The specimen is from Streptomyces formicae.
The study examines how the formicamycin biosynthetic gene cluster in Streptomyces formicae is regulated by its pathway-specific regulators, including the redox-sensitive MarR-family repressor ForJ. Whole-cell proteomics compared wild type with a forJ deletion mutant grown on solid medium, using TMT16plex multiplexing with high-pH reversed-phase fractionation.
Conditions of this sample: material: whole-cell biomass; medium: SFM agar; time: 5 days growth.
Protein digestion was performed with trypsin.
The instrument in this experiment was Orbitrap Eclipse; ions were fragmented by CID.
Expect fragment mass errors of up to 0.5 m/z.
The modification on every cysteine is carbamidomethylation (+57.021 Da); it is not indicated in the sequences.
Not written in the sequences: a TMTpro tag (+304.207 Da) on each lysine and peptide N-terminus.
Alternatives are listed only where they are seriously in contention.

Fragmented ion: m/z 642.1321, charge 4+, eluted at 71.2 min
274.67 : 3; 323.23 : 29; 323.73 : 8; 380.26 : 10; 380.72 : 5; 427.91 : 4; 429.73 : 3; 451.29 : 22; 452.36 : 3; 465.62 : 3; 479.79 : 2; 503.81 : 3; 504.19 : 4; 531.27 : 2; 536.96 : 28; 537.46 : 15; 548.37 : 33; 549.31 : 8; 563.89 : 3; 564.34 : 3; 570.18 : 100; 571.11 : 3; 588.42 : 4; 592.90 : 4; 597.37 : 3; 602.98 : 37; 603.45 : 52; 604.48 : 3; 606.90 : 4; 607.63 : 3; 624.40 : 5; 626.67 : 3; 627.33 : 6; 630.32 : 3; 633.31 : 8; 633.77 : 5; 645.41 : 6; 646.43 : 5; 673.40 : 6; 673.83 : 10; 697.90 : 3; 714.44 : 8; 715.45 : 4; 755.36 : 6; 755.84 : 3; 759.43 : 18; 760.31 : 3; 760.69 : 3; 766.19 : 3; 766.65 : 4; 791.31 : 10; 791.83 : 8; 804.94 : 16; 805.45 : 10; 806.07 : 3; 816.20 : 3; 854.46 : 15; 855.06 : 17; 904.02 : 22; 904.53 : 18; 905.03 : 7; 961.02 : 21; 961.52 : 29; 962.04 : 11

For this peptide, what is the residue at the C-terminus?
K = lysine.

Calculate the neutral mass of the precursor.
Mass (neutral) 2564.499 Da, computed as (m/z − 1.00728) × 4.

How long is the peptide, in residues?
A total of 16 residues.

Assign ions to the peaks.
{"y1": 451.29, "y2": 548.37, "y3": 645.41, "y3^2": 323.23, "y4": 759.43, "y4^2": 380.26, "b9^2": 755.36, "b10^2": 804.94, "b11^2": 854.46, "b12^2": 904.02, "b13^2": 961.52, "y1+i": 452.36, "y2+i": 549.31, "y4+i": 760.31}

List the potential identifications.
VASDDGKLDVVVNPPK (prob. 99%)

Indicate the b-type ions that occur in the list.
b9, b10, b11, b12 and b13.

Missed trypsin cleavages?
Cleavage was missed after K7, for a total of 1.